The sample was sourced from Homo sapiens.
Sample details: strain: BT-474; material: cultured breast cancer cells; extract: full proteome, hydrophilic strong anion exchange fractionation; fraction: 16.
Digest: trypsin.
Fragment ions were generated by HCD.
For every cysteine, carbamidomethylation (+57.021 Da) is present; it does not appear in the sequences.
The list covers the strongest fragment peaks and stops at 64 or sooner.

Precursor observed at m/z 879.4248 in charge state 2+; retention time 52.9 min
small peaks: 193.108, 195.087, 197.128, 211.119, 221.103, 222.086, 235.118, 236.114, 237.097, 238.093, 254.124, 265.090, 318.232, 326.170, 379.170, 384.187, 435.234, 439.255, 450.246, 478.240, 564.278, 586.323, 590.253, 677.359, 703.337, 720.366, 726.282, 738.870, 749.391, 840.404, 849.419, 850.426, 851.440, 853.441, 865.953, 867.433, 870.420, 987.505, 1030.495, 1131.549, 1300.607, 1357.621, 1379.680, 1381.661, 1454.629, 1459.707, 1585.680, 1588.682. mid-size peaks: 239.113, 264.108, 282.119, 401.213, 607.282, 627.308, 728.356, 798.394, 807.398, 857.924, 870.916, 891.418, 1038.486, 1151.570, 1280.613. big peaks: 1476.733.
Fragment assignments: [(401.21, "y3 +PER"), (627.31, "y5 +PE"), (728.36, "y6 +T"), (891.42, "y7 +Y"), (1038.49, "y8 +F"), (1151.57, "y9 +I"), (1280.61, "y10 +E"), (1379.68, "y11 +V"), (1476.73, "y12 +P"), (738.87, "y12²⁺"), (807.40, "y13²⁺ +H"), (282.12, "b2 +(+43.01)-TH"), (379.17, "b3 +P"), (478.24, "b4 +V"), (607.28, "b5 +E"), (720.37, "b6 +I"), (867.43, "b7 +F"), (1030.50, "b8 +Y"), (1131.55, "b9 +T"), (384.19, "y3-NH3"), (1459.71, "y12-NH3"), (798.39, "y13-H2O²⁺"), (264.11, "b2-H2O"), (849.42, "b7-H2O"), (254.12, "a2"), (450.25, "a4"), (870.42, "precursor-H2O²⁺"), (870.92, "precursor-NH3²⁺"), (197.13, "int(PV)"), (235.12, "int(HP)"), (326.17, "int(PVE)"), (439.26, "int(PVEI)"), (586.32, "int(PVEIF)")]
Interpretation: (+43.01)-THPVEIFYTPEPER
Match probability: 99%
Alternative assignments: -
Modified residues: carbamylation on the N-terminus
Molecular formula: C80H116N20O25
Matched intensity: 76%
Protein match: ATP-dependent RNA helicase DHX15 (DHX15, O43143)
Position in protein: 316-329
Taxon: Homo sapiens
Neutral mass: 1756.835 Da
Stretches of unproven order: P10-E11, P12-R14